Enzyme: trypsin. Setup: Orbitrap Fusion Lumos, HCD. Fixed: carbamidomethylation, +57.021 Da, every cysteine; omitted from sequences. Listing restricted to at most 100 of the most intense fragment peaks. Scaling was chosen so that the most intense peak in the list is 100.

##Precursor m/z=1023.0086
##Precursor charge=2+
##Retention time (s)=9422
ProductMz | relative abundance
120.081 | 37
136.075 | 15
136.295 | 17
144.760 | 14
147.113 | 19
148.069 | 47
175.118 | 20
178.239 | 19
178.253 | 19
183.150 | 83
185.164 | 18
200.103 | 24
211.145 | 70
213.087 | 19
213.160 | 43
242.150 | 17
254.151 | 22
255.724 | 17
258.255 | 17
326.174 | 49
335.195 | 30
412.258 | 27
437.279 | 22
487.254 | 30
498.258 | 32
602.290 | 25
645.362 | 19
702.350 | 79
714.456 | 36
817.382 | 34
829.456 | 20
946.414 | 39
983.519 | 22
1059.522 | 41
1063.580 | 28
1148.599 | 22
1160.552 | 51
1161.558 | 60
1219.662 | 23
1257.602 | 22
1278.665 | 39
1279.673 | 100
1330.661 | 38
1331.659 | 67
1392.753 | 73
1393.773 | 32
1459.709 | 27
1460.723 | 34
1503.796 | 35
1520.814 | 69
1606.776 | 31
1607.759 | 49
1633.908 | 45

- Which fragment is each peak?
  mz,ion
702.35,y6
1161.56,y10 iso1
1160.55,y10
326.17,b3
1059.52,y9
946.41,y8
1330.66,y12
120.08,imm(F)
817.38,y7
1460.72,y13 iso1
498.26,y4
1606.78,y14
487.25,internal PLFE
335.20,y3
1459.71,y13
147.11,y1
136.08,imm(Y)

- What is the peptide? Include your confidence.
  IDPLFEGLTIEN[+0.9840]GFYTSK
Posterior probability: 0.98

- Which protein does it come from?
  Dihydropyrimidine dehydrogenase [NADP(+)] (dpyd-1, Q18164), residues 303 to 320.

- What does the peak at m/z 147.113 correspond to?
  m/z 147.113 is identified as y1, representing the last residue (K), charge 1+.